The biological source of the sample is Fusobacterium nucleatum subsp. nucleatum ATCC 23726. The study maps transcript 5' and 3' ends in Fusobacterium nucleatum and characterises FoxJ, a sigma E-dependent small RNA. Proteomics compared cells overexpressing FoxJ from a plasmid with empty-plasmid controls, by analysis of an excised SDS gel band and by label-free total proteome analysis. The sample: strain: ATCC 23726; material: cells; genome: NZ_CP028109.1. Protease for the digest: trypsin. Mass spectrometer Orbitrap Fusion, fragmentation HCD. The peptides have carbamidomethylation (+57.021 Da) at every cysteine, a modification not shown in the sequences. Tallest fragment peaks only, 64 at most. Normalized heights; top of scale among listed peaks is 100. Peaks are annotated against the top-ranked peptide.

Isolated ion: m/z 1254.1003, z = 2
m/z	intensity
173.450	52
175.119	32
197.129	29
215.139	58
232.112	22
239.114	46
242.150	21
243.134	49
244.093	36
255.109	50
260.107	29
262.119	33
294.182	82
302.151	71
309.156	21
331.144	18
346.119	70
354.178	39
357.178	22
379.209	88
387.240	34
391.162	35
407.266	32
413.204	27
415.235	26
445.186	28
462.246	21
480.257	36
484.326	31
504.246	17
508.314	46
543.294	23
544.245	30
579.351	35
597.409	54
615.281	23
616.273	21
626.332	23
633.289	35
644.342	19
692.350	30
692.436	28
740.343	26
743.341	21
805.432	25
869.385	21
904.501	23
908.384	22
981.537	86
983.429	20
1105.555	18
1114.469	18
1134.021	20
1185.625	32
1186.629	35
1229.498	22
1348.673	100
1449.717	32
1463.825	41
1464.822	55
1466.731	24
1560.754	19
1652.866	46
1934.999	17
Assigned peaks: y2 at 294.182, y3 at 407.266, y4 at 508.314, y5 at 579.351, y6 at 692.436, b2 at 242.150, b3 at 379.209, b4 at 480.257, b6 at 740.343, b7 at 869.385, b8 at 983.429, b9 at 1114.469, b10 at 1229.498, b15^2 at 908.384, b4-18 at 462.246
Best candidate: IQHTMEENMDKVDEDIATLFK
Chance of being right: 0.99
Runners-up: n/a
Molecular formula: C107H171N27O38S2; Calculated monoisotopic mass: 2506.1720 Da; Precursor mass error: +5.6 ppm; Explained intensity: 23%; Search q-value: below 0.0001; From protein: Pyruvate synthase (nifJ, D5RD18); Position in protein: 900-920